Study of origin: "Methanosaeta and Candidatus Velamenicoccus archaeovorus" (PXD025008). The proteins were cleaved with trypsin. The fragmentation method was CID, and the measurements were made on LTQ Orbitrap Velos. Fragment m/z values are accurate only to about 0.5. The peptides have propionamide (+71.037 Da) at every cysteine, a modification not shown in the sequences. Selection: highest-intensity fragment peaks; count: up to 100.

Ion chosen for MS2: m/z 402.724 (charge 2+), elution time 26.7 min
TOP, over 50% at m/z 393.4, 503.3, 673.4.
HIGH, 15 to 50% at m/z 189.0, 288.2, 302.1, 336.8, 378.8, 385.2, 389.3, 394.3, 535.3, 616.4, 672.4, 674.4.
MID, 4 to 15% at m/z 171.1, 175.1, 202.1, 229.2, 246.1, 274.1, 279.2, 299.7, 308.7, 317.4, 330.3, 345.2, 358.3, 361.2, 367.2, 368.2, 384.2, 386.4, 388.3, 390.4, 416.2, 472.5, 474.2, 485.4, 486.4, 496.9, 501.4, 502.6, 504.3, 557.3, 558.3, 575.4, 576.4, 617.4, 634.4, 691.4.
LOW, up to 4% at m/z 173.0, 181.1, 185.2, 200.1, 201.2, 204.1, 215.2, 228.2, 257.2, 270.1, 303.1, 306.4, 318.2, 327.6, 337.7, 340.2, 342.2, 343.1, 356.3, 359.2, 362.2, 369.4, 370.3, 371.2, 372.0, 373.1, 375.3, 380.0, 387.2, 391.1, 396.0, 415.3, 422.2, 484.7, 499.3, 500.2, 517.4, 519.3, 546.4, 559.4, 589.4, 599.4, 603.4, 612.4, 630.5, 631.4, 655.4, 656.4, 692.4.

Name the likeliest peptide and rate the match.
MGINTLR
Estimated confidence: very strong
Also possible: none in contention

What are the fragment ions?
171.1 (b2-H2O); 175.1 (y1); 189.0 (b2); 274.1 (a3); 288.2 (y2); 302.1 (b3); 308.7 (y5++); 389.3 (y3); 390.4 (y3 M+1); 393.4 (prec-H2O++); 416.2 (b4); 499.3 (b5-H2O); 503.3 (y4); 504.3 (y4 M+1); 517.4 (b5); 616.4 (y5); 617.4 (y5 M+1); 655.4 (y6-H2O); 673.4 (y6); 674.4 (y6 M+1)

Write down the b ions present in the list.
b2, b3, b4 and b5.

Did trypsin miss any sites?
Count: 0.

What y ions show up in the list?
y1, y2, y3, y4, y5 and y6.

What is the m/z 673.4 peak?
The annotation at m/z 673.4 is y6, which stands for the last 6 residues (GINTLR), charge 1+.